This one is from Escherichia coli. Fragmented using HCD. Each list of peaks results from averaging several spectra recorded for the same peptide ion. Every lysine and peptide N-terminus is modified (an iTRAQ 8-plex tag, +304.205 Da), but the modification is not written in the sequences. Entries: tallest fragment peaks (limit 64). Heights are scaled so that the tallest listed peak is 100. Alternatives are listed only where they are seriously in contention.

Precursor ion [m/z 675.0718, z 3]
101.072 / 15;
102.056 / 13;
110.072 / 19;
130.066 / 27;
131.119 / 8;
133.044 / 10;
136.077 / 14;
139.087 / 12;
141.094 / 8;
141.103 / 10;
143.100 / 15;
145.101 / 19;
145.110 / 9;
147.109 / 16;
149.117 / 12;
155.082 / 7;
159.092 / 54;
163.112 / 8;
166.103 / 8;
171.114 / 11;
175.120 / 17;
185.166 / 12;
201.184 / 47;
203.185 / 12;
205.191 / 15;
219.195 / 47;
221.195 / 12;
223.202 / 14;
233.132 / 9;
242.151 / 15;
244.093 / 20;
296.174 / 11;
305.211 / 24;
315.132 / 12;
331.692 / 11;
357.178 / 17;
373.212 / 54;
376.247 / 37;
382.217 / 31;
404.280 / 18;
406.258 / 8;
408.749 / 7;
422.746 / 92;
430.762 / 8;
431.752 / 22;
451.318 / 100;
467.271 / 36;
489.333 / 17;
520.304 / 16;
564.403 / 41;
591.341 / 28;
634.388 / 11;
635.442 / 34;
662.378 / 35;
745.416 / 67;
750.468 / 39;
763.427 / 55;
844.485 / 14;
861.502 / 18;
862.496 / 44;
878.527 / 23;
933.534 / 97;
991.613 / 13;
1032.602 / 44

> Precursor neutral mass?
Evaluating 3 × (m/z − 1.00728) gives 2022.194 Da.

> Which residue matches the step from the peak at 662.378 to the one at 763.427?
Observed difference: 101.049. Matching residue: threonine (T). Residue mass: 101.048.

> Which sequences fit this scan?
TNAATVAVIQDALK
Probability correct: 99%

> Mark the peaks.
451.318 [y1 +K], 564.403 [y2 +L], 635.442 [y3 +A], 750.468 [y4 +D], 878.527 [y5 +Q], 991.613 [y6 +I], 406.258 [b1 +T], 520.304 [b2 +N], 591.341 [b3 +A], 662.378 [b4 +A], 763.427 [b5 +T], 862.496 [b6 +V], 933.534 [b7 +A], 1032.602 [b8 +V], 861.502 [y5-NH3], 430.762 [y5-H2O^2+], 745.416 [b5-H2O], 844.485 [b6-H2O], 634.388 [a4], 171.114 [int. VA], 242.151 [int. IQ], 244.093 [int. QD], 315.132 [int. QDA], 357.178 [int. IQD], 101.072 [imm. Q], 305.211 [whole tag]